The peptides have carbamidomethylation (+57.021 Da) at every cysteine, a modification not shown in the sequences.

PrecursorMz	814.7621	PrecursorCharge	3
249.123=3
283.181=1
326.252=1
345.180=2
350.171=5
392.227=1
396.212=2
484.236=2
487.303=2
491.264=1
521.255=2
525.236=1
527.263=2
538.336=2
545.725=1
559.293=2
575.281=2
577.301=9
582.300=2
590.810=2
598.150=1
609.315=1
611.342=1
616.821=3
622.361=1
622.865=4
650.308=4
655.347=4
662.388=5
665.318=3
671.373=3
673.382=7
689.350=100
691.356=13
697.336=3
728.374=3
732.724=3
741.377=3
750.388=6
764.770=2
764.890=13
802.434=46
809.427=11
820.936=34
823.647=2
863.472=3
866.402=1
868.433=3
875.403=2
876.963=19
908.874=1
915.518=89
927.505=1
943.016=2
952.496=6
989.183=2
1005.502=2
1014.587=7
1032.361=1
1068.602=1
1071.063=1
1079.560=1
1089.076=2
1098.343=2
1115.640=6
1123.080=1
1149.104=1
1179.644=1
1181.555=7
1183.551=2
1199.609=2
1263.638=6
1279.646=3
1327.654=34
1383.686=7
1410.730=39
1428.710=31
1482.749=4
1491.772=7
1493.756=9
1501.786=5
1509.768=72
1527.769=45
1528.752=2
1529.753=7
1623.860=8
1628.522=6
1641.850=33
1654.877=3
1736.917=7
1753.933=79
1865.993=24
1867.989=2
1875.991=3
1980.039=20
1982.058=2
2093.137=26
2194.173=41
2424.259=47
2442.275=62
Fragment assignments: {"249.123": "b2+", "345.180": "y7++", "350.171": "b3+", "491.264": "b9++", "521.255": "y5+", "559.293": "b5-H2O+", "575.281": "y6-NH3+", "577.301": "b5+", "622.361": "y12++", "689.350": "y7+", "802.434": "y8+", "820.936": "b15++", "868.433": "y17-NH3++", "876.963": "y17++", "915.518": "y9+", "952.496": "b18-H2O++", "1014.587": "y10+", "1089.076": "b21-H2O++", "1115.640": "y11+", "1199.609": "b11+", "1327.654": "b12+", "1428.710": "b13+", "1509.768": "b14-H2O+", "1527.769": "b14+", "1623.860": "b15-NH3+", "1736.917": "b16-NH3+", "1753.933": "b16+", "1865.993": "y18+", "1980.039": "y19+", "2093.137": "y20+", "2194.173": "y21+", "2442.275": "parent+"}
Likeliest peptide: TFTLNLPGHSMQTVILPASDATK, probability 99%
Modifications: none; Formula: C108H176N28O34S; Explained intensity: 70%; Bond coverage: 13 of 22; Order not shown by the fragments: T1-F2, P7-H9, S10-M11, P17-A18, S19-K23

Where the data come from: The sample was sourced from Phytophthora nicotianae. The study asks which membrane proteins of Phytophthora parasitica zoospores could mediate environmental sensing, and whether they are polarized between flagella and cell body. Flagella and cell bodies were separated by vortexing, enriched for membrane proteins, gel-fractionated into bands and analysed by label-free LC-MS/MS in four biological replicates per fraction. The sample: material: zoospore flagella membrane fraction; time: zoospore stage; medium: V8 liquid medium, then 2% water agar for 7 days, zoospores released in water; extract: membrane-enriched (Mem-PER), SDS-PAGE gel band in-gel tryptic digest. The proteins had been digested by trypsin. Mass spectrometer used: timsTOF Pro.